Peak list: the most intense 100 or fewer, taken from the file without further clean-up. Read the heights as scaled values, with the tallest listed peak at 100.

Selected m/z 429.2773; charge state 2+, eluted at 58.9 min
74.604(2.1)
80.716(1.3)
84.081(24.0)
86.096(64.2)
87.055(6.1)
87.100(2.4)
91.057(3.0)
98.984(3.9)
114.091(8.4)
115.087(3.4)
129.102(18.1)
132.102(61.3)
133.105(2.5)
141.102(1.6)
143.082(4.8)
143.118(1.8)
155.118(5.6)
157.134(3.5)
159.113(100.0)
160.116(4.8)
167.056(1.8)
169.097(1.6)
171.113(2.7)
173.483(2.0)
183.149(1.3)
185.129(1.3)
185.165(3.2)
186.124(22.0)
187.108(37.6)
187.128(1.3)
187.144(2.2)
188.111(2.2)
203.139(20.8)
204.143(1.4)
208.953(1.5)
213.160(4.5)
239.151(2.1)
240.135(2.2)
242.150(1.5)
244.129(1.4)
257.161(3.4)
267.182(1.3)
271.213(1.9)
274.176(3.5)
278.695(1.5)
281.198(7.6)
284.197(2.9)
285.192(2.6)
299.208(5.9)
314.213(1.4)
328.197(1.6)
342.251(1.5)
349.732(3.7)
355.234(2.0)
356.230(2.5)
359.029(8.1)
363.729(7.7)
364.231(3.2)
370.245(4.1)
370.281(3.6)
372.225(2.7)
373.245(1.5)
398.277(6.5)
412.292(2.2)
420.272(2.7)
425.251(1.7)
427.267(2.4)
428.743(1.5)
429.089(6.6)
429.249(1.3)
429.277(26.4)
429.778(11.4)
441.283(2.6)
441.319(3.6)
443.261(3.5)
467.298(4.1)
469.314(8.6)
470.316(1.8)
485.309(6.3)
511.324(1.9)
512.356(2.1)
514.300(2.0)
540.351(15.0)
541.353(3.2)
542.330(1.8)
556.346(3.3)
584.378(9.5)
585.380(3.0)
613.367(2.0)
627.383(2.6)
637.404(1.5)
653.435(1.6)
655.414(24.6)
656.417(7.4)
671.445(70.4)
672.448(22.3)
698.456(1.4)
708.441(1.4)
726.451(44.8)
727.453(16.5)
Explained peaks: y1 = 132.102, y2 = 203.139, y3 = 274.176, y4 = 373.245, y7 = 671.445, b2 = 187.108, b3 = 244.129, b4 = 372.225, b5 = 485.309, b6 = 584.378, b7 = 655.414, b8 = 726.451, b8^2+ = 363.729, y1-H2O = 114.091, y2-H2O = 185.129, y4-H2O = 355.234, b2-H2O = 169.097, b5-H2O = 467.298, b7-H2O = 637.404, b8-H2O = 708.441, a2 = 159.113, a8 = 698.456, precursor-H2O^2+ = 420.272, precursor^2+ = 429.277, internal AA-CO = 115.087, internal AA = 143.082, internal VA-CO = 143.118, internal VA = 171.113, internal IV-CO = 185.165, internal GK = 186.124, internal IV = 213.160, internal VAA = 242.150, internal IVA = 284.197, internal VGK = 285.192, internal GKI = 299.208, internal VGKI = 398.277, internal KIVA = 412.292, imm(K-NH3) = 84.081, imm(L/I) = 86.096, imm(L/I) isotope = 87.100, y1 isotope = 133.105, a2 isotope = 160.116, internal GK isotope = 187.128, b2 isotope = 188.111, y2 isotope = 204.143, b8^2+ isotope = 364.231, precursor^2+ isotope = 429.778, b6 isotope = 585.380, b7 isotope = 656.417, y7 isotope = 672.448, b8 isotope = 727.453
Sequences that fit:
  SVGKIVAAL (99%)
Mods: none | Elemental formula: C39H72N10O11 | Theoretical neutral mass: 856.5382 Da | Mass error: +2.1 ppm | Explained intensity: 80% | Backbone bonds with an ion: 7 of 8

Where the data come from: Sample source (organism): Homo sapiens. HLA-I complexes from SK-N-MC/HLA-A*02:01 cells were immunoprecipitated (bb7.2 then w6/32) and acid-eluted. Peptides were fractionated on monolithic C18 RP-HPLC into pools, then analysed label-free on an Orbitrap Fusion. Recorded for this sample: run type: fraction series; strain: SK-N-MC expressing HLA-A*02:01; material: cells; health: Ewing sarcoma; treatment: interferon gamma; dose: 100 IU/mL; time: 24 h; extract: HLA class I peptides (bb7.2 immunoprecipitation); fraction: 1. Data were acquired on peptides that had not been treated with a protease. The peptide ions were fragmented by HCD; the mass spectrometer was Orbitrap Fusion.